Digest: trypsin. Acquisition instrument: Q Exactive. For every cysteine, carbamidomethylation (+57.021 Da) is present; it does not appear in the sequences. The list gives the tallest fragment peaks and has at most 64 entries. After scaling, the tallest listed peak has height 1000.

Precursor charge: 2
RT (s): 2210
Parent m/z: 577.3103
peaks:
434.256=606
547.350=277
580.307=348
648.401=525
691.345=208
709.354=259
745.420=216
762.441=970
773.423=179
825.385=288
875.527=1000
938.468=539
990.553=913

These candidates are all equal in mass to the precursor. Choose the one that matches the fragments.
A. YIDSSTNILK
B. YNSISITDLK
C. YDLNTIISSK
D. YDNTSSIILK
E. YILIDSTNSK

Option C: YDLNTIISSK.

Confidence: 0.99
Peak labels:
mz,ion
547.350,y5+
648.401,y6+ +T
762.441,y7+ +N
875.527,y8+ +L
990.553,y9+ +D
745.420,y7-NH3+